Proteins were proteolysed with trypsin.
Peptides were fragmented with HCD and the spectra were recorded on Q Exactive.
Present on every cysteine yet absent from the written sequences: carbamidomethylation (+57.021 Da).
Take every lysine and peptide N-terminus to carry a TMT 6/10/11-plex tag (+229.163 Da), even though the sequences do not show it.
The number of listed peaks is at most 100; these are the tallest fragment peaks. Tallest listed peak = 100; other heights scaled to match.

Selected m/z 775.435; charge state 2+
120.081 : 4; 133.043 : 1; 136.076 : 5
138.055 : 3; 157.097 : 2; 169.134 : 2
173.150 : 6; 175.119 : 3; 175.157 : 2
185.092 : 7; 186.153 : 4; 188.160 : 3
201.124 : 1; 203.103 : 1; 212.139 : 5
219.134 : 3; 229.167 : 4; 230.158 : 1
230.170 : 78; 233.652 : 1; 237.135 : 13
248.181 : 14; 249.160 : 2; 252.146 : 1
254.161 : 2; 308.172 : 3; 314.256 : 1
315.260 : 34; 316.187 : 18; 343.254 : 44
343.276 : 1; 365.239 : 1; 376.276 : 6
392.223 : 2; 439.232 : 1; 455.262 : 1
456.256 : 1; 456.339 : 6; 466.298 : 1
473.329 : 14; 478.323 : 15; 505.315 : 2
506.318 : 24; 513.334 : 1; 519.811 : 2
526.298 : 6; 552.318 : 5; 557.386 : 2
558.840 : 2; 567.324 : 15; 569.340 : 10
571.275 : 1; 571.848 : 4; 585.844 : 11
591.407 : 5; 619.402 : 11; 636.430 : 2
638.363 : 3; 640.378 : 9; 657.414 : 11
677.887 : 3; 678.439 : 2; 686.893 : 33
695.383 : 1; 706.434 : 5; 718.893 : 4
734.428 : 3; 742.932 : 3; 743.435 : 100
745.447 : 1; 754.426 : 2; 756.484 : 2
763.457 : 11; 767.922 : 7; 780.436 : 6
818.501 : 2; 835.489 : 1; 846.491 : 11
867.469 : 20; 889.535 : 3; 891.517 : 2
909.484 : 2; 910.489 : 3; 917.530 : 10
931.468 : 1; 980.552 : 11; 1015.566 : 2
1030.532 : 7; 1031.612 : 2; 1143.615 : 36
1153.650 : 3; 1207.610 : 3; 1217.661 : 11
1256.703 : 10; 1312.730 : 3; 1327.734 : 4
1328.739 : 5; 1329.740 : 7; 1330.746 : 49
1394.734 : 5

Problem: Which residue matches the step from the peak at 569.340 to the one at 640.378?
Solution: The gap comes to 71.038. The residue that fits is alanine (A), residue mass 71.037.

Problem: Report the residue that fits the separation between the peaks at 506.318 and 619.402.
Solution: The separation is 113.084, consistent with leucine or isoleucine (L/I) at residue mass 113.084.

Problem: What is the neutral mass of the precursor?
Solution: First m/z − 1.00728, then × 2: 1548.855 Da.

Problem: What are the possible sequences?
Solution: IYISGM[+15.9949]APRPSL [very high, 99%]

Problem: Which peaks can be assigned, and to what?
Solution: imm(Y) at 136.076; y_2-H2O at 201.124; y_2 at 219.134; whole tag at 230.170; a_1 at 315.260; y_3 at 316.187; b_1 at 343.254; y_4-NH3 at 455.262; a_2 at 478.323; b_2 at 506.318; y_5-NH3 at 552.318; y_5 at 569.340; a_3 at 591.407; b_3 at 619.402; y_6 at 640.378; a_4 at 678.439; b_4 at 706.434; p-CH4SO^2 at 743.435; b_5-H2O at 745.447; b_5 at 763.457; y_8-CH4SO at 780.436; b_6-CH4SO at 846.491; y_9-CH4SO at 867.469; b_6 at 910.489; b_7-CH4SO at 917.530; y_9 at 931.468; y_10-CH4SO at 980.552; y_11-CH4SO at 1143.615; y_11 at 1207.610; b_9-NH3 at 1217.661

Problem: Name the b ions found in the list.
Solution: b1, b2, b3, b4, b5 and b6.

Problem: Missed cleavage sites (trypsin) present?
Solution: None.

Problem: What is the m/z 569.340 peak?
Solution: The ion y_5 accounts for m/z 569.340: the last 5 residues (PRPSL), charge 1+.